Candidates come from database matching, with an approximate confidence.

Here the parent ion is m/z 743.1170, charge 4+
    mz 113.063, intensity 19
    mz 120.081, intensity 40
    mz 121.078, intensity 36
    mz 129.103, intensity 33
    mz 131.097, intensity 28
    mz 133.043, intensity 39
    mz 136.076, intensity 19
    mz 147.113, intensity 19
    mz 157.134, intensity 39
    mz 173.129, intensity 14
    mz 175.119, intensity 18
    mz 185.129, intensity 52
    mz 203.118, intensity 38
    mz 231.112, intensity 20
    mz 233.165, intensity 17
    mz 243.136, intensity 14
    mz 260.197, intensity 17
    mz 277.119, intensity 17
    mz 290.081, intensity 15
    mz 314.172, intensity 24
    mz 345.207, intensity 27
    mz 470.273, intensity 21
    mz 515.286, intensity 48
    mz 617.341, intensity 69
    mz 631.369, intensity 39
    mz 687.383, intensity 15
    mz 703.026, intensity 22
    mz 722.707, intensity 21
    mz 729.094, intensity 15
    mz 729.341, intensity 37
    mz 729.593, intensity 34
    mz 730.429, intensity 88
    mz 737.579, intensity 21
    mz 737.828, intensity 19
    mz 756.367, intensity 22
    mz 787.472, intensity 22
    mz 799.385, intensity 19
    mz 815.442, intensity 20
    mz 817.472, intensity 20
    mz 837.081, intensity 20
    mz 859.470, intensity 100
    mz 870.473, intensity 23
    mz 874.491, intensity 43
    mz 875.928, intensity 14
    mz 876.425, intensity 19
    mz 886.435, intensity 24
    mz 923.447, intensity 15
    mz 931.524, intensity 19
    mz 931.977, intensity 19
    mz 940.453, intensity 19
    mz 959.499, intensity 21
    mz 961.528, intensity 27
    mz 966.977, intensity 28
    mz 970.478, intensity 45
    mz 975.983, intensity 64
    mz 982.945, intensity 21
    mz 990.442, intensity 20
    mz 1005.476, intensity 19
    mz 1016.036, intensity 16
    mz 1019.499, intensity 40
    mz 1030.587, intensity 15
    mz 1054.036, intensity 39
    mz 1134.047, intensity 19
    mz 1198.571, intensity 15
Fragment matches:
y1: 147.113
y2: 260.197
y5: 631.369
y7: 817.472
y8: 874.491
y9: 961.528
y17^2+: 975.983
b4: 470.273
b5: 617.341
b6: 730.429
b7: 859.470
b8: 1019.499
b14^2+: 875.928
b15^2+: 940.453
y1-18: 129.103
y17-18^2+: 966.977
internal LAE: 314.172
Imm-F: 120.081
Imm-C(cam): 133.043
b14^2+ M+1: 876.425
Call: RLAEFLEC(+57.02)PFTKEEEESGSVEEILK (0.99)
Matched intensity: 43%
Backbone bonds with an ion: 13 of 24
Source protein: Cytosolic sulfotransferase 11 (SOT11, Q8RV79)
Location: 263-287
Taxon: Arabidopsis thaliana
Observed mass: 2968.439 Da
Stretches of unproven order: R1-E4, P9-E14, S19-V20, E21-I23

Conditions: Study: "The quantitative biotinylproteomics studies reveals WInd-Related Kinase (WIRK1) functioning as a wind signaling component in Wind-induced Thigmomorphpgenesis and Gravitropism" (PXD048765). The specimen is from Arabidopsis thaliana. MS instrument: Orbitrap Fusion Lumos.